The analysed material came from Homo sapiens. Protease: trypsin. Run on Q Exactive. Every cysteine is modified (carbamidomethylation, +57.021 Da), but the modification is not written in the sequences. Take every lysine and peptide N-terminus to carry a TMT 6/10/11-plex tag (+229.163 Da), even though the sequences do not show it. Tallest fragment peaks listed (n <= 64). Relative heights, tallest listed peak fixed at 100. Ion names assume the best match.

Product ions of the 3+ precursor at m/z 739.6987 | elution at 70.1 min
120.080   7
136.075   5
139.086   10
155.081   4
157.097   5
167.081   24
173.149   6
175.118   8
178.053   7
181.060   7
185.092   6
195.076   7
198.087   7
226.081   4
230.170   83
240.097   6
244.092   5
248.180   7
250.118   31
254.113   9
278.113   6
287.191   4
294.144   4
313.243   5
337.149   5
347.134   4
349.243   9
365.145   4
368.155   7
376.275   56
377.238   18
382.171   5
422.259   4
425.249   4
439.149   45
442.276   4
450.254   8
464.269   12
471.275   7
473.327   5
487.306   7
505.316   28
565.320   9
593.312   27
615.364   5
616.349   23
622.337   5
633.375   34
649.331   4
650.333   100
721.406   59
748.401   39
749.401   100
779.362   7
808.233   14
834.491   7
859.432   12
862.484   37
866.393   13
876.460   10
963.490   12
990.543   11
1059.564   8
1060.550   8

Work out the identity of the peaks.
376.275 = y1 | 505.316 = y2 | 633.375 = y3 | 748.401 = y4 | 876.460 = y5 | 963.490 = y6 | 1060.550 = y7 | 377.238 = b1 | 464.269 = b2 | 593.312 = b3 | 650.333 = b4 | 749.401 = b5 | 862.484 = b6 | 990.543 = b7 | 487.306 = y2-H2O | 615.364 = y3-H2O | 616.349 = y3-NH3 | 859.432 = y5-NH3 | 1059.564 = b8-H3PO4 | 349.243 = a1 | 565.320 = a3 | 622.337 = a4 | 721.406 = a5 | 834.491 = a6 | 157.097 = int. GV | 167.081 = int. PS-H2O | 185.092 = int. PS | 244.092 = int. QD | 120.080 = imm(F) | 230.170 = intact tag

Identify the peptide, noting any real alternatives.
#1 FSEGVLQS[Phospho]PSQDQEK, probability 99%

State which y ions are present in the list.
y1, y2, y3, y4, y5, y6 and y7.

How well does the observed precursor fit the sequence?
Theoretical m/z 739.6995; mass error -1.1 ppm.